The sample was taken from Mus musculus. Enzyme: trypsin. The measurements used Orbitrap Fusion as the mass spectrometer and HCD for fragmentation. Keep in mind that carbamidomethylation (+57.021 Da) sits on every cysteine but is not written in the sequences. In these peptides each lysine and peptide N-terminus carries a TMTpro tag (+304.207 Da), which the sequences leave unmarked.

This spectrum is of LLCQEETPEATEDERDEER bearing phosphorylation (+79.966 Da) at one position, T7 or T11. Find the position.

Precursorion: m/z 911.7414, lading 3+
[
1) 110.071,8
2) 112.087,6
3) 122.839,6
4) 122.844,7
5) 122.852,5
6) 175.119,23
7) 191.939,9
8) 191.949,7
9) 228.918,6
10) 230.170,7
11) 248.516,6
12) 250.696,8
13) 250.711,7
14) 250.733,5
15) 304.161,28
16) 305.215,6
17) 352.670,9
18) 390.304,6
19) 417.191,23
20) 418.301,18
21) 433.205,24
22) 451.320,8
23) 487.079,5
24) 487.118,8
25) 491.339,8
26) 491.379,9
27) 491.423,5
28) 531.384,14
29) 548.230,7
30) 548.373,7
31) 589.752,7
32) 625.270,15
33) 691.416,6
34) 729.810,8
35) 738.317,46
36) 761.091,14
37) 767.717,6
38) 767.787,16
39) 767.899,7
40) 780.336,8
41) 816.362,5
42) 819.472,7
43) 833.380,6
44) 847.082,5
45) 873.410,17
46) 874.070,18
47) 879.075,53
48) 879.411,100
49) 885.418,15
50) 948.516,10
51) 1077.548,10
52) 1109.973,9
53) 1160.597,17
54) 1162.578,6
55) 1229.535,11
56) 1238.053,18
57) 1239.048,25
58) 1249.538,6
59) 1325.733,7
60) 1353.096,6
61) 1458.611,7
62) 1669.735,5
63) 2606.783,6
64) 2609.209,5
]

On the basis of y9++ at 589.752, y10++ at 625.270 and y12++ at 738.317, the site that fits is T7, not T11. The location is T7: LLCQEET[+79.9663]PEATEDERDEER.

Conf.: 0.99
Peak labels: 112.087 [imm. R-NH3], 175.119 [y1], 304.161 [y2], 305.215 [intact tag], 352.670 [y5++], 390.304 [a1], 417.191 [y6++], 418.301 [b1], 433.205 [y3], 531.384 [b2], 548.230 [y4], 589.752 [y9++], 625.270 [y10++], 691.416 [b3], 729.810 [y12-NH3++], 738.317 [y12++], 819.472 [b4], 833.380 [y6], 879.075 [parent-H3PO4+++], 879.411 [parent-H3PO4+++ 13C], 948.516 [b5], 1077.548 [b6], 1160.597 [b7-H3PO4], 1249.538 [y10], 1458.611 [y12-NH3]